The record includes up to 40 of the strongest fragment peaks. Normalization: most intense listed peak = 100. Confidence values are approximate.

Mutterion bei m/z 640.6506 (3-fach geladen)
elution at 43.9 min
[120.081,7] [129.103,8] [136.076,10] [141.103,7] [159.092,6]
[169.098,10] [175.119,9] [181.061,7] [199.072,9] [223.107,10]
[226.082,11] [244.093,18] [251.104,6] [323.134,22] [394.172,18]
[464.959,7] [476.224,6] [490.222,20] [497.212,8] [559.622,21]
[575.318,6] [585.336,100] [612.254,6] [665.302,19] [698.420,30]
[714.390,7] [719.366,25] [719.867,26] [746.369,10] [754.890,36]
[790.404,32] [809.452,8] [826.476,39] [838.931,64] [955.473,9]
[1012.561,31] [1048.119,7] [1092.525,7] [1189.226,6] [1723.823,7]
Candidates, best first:
1. Q(deam)NPAASSNHWQIPELAR, probability 85%
2. QN(deam)PAASSNHWQIPELAR, probability 15%
Elemental formula: C83H126N26O27; Theoretical neutral mass: 1918.9286 Da; Intensity explained: 76%; Backbone bonds with an ion: 10 of 16; From protein: Dual specificity protein kinase TTK (TTK, P33981); Order taken from the database: Q1-N2, S6-N8, P13-A16
Fragment assignments (best match):
175.12: y1 +R
585.34: y5
698.42: y6 +I
826.48: y7 +Q
1012.56: y8 +W
575.32: y9^2 +H
719.37: y12^2 +SSN
754.89: y13^2 +A
790.40: y14^2 +A
838.93: y15^2 +P
559.62: y15^3
244.09: b2 +Q(deam)N
809.45: y7-NH3
746.37: y13-NH3^2
226.08: b2-H2O
323.13: b3-H2O
394.17: b4-H2O
141.10: internal-PA-CO
169.10: internal-PA
159.09: immonium W
719.87: y12^2+i

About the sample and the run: The sample derives from Homo sapiens. Fragmentation: HCD.